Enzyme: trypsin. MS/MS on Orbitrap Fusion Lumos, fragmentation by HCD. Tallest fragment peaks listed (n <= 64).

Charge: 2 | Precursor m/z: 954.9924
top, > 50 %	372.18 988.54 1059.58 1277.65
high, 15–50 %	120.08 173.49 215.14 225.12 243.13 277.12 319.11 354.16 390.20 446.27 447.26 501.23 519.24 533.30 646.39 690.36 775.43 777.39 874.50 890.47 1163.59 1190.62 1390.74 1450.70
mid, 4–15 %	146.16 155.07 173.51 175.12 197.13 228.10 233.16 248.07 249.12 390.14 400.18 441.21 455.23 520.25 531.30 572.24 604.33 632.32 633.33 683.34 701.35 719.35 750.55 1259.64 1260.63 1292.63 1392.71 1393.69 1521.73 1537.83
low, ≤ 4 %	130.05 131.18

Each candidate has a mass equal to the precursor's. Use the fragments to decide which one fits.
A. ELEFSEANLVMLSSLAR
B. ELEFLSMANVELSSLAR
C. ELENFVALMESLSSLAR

(B)

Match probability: 0.99
Assigned peaks: 120.08 immonium F, 175.12 y_1, 215.14 a_2, 225.12 b_2-H2O, 243.13 b_2, 249.12 int. EF-CO, 277.12 int. EF, 354.16 b_3-H2O, 372.18 b_3, 390.20 int. LEF, 446.27 y_4, 501.23 b_4-H2O, 519.24 b_4, 533.30 y_5, 604.33 a_5, 632.32 b_5, 646.39 y_6, 701.35 b_6-H2O, 719.35 b_6, 775.43 y_7, 874.50 y_8, 890.47 y_16(2+), 988.54 y_9, 1059.58 y_10, 1190.62 y_11, 1259.64 y_12-H2O, 1260.63 y_12-NH3, 1277.65 y_12, 1390.74 y_13